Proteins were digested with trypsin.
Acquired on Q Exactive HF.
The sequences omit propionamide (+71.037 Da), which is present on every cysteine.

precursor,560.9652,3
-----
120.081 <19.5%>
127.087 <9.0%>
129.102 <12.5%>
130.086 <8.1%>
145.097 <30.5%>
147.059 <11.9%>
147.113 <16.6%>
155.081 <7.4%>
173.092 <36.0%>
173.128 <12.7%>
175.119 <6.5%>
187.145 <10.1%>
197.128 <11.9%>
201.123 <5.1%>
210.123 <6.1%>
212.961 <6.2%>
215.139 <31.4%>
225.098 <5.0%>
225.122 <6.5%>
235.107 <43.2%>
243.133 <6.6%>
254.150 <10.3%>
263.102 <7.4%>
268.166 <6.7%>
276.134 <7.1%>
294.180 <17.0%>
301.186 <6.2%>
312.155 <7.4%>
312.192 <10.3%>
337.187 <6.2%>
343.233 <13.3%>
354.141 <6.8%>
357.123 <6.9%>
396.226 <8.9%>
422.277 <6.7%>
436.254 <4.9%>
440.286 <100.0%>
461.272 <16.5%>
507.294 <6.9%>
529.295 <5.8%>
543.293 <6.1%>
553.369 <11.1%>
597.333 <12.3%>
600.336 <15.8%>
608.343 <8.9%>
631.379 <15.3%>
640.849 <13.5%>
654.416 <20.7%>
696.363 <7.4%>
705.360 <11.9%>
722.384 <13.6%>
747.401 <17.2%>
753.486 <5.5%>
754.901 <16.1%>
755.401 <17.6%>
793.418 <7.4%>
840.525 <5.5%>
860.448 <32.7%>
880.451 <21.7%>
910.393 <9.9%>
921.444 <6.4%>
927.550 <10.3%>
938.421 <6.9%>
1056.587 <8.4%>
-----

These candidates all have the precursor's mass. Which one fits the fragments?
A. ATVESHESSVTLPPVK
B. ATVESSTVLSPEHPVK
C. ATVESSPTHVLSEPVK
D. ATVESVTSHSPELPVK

It's A: ATVESHESSVTLPPVK. Count the b and y ions that match: 14 for A, 8 for B, 7 for C and 7 for D.

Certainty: 0.99
Marked peaks:
129.102  y1-H2O
130.086  y1-NH3
145.097  a2
147.113  y1
155.081  b2-H2O
173.092  b2
173.128  int(TV-CO)
187.145  int(TL-CO)
197.128  int(PV)
201.123  int(TV)
215.139  int(TL)
225.098  int(SH)
254.150  b3-H2O
294.180  int(PPV)
312.192  int(TLP)
343.233  y3
354.141  int(ESH)
422.277  y4-H2O
440.286  y4
553.369  y5
597.333  y11++
640.849  y12++
654.416  y6
696.363  y13-H2O++
705.360  y13++
753.486  y7
754.901  y14++
755.401  y14++ isotope
840.525  y8
910.393  b9-H2O
927.550  y9
1056.587  y10
Probably mixed in: ELSANTAAFAK/2 at m/z 561.79, with b2 243.133, y4 436.254, y5 507.294, y6 608.343, y7 722.384, y8 793.418, y9 880.451